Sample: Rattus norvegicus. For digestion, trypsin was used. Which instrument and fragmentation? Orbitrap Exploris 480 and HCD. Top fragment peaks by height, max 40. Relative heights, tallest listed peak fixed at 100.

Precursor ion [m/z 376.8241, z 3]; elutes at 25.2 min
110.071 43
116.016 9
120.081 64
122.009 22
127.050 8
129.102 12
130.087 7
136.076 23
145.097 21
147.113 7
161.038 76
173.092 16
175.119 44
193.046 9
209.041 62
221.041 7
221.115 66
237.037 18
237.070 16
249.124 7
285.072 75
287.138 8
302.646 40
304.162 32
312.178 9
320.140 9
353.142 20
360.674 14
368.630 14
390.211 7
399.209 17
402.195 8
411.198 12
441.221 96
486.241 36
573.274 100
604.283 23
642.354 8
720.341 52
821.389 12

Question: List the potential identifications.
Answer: SC[Methylthio]ATFSSSHR
Reliability: 99%
Other contenders: none close

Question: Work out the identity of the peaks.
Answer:
573.274	y5
120.081	imm F
209.041	a2
720.341	y6
175.119	y1
110.071	imm H
486.241	y4
145.097	int(AT-28)
237.037	b2
399.209	y3
173.092	int(AT)
360.674	y6(2+)
411.198	y7(2+)
821.389	y7
193.046	int(C[Methylthio]A-28)
312.178	y2
287.138	y5(2+)
402.195	y7-18(2+)
221.041	int(C[Methylthio]A)
249.124	int(TF)